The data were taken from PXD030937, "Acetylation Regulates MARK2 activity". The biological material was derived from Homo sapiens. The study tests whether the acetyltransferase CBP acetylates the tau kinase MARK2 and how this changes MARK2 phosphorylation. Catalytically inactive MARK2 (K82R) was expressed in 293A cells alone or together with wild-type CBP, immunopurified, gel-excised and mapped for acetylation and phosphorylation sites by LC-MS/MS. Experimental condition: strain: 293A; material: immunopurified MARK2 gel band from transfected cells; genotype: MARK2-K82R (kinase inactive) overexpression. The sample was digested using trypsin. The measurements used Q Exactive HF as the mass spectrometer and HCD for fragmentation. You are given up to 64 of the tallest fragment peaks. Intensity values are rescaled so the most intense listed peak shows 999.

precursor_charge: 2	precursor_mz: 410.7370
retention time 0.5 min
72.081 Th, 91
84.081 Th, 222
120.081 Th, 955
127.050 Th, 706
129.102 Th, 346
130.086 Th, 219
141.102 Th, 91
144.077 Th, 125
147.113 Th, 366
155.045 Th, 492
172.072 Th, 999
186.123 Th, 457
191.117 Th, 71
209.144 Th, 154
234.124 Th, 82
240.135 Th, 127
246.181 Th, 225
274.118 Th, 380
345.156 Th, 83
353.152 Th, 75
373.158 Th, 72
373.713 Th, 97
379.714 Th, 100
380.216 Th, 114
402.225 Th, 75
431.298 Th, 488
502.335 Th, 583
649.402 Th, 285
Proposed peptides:
1. GNFAK(cam)VK, 90%
Formula: C37H61N11O10
Bonds covered: 5 of 6
Residues whose order the peaks leave open: G1-N2
Labelled peaks:
  72.081 Imm-V
  84.081 Imm-K-NH3
  120.081 Imm-F
  129.102 y1-H2O
  130.086 y1-NH3
  144.077 a2
  147.113 y1
  155.045 b2-NH3
  172.072 b2
  246.181 y2
  373.713 y6-NH3++
  402.225 precursor-NH3++
  431.298 y3
  502.335 y4
  649.402 y5